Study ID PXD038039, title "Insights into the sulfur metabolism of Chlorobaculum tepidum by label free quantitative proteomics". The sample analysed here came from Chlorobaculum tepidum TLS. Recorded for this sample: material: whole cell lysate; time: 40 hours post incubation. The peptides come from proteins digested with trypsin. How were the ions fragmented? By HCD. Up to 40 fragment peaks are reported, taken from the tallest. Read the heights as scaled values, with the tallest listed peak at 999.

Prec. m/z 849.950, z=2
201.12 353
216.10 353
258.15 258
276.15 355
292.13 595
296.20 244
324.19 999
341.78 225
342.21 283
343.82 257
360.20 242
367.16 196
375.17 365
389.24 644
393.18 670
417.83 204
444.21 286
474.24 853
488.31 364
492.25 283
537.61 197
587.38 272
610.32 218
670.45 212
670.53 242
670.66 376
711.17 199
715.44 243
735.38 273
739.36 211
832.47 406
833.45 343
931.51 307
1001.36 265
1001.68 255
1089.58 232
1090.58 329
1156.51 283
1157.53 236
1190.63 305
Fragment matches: 276.15 [y2], 389.24 [y3], 488.31 [y4], 587.38 [y5], 715.44 [y7], 931.51 [y9], 1089.58 [y11], 1190.63 [y12], 324.19 [b3], 610.32 [b6], 258.15 [y2-H2O], 492.25 [b5-NH3], 296.20 [a3]
Ranked matches:
- (-17.03)-QIVANTGTTDGAVVLEK, probability 99%
Modifications: cyclisation to pyroglutamate on the N-terminus
Calculated mass: 1697.8836 Da
Bonds covered: 9 of 16
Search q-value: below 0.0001
From protein: Chaperonin GroEL (groEL, Q8KF02)
Measured neutral mass: 1697.885 Da
Order not shown by the fragments: Q1-V3, A4-N5, G7-T8, T9-D10, G11-A12, E16-K17